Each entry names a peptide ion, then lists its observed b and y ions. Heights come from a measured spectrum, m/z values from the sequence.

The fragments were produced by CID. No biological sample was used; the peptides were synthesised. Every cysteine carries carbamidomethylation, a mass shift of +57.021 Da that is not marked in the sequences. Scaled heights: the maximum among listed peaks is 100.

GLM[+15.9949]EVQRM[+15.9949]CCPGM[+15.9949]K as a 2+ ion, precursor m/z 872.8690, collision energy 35
• 448.222	50.00 [y4]
• 726.299	16.66 [b12^2]
• 768.284	50.00 [y6]
• 799.816	83.35 [b13^2]
• 830.419	33.33 [b7]
• 1071.420	16.66 [y8]
• 1137.485	16.66 [b9]
• 1297.516	100.00 [b10]
• 1298.547	33.33 [y10]

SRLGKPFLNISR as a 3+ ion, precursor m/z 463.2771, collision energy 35
• 175.119	5.00 [y1]
• 244.140	12.00 [b2]
• 245.143	26.00 [y4^2]
• 262.151	18.01 [y2]
• 271.674	3.00 [b5^2]
• 320.200	21.00 [b6^2]
• 357.224	7.00 [b3]
• 375.235	29.00 [y3]
• 393.735	28.00 [b7^2]
• 414.246	16.00 [b4]
• 423.745	75.98 [y7^2]
• 450.277	36.01 [b8^2]
• 487.793	2.00 [y8^2]
• 489.278	91.99 [y4]
• 507.298	4.00 [b9^2]
• 516.303	4.00 [y9^2]
• 542.341	100.00 [b5]
• 563.840	8.00 [b10^2]
• 572.846	18.01 [y10^2]
• 602.362	81.98 [y5]
• 607.356	7.00 [b11^2]
• 639.394	3.00 [b6]
• 749.430	27.00 [y6]
• 786.462	3.00 [b7]
• 846.483	17.00 [y7]
• 899.546	2.00 [b8]

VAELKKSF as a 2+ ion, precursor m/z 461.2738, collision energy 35
• 166.086	7.00 [y1]
• 171.113	22.00 [b2]
• 253.118	14.00 [y2]
• 271.171	2.00 [b5^2]
• 300.155	16.00 [b3]
• 311.700	4.00 [y5^2]
• 335.218	3.00 [b6^2]
• 376.221	28.00 [y6^2]
• 378.734	21.00 [b7^2]
• 381.213	18.01 [y3]
• 411.740	100.00 [y7^2]
• 413.239	22.00 [b4]
• 509.308	38.99 [y4]
• 541.334	6.00 [b5]
• 622.392	30.00 [y5]
• 669.429	16.00 [b6]
• 751.435	39.99 [y6]
• 756.461	5.00 [b7]
• 822.472	11.00 [y7]

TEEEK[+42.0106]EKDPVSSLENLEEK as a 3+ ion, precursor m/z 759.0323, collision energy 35
• 231.098	5.00 [b2]
• 276.155	4.00 [y2]
• 360.140	2.00 [b3]
• 405.198	7.00 [y3]
• 458.717	4.00 [b7^2]
• 489.183	3.00 [b4]
• 516.230	7.00 [b8^2]
• 518.282	6.00 [y4]
• 524.761	7.00 [y9^2]
• 564.756	12.00 [b9^2]
• 574.296	1.00 [y10^2]
• 614.291	56.01 [b10^2]
• 622.822	46.00 [y11^2]
• 632.325	16.00 [y5]
• 657.807	26.00 [b11^2]
• 659.288	3.00 [b5]
• 680.336	4.00 [y12^2]
• 701.323	10.00 [b12^2]
• 744.383	9.00 [y13^2]
• 808.904	1.00 [y14^2]
• 822.386	14.00 [b14^2]
• 874.452	16.00 [y7]
• 879.407	7.00 [b15^2]
• 893.957	7.00 [y15^2]
• 916.426	9.00 [b7]
• 935.949	16.00 [b16^2]
• 958.478	7.00 [y16^2]
• 961.484	27.00 [y8]
• 1000.471	12.00 [b17^2]
• 1023.000	37.99 [y17^2]
• 1031.453	38.99 [b8]
• 1048.516	100.00 [y9]
• 1064.992	15.00 [b18^2]
• 1147.584	2.00 [y10]
• 1227.574	8.00 [b10]
• 1244.637	7.00 [y11]
• 1314.606	2.00 [b11]
• 1359.664	2.00 [y12]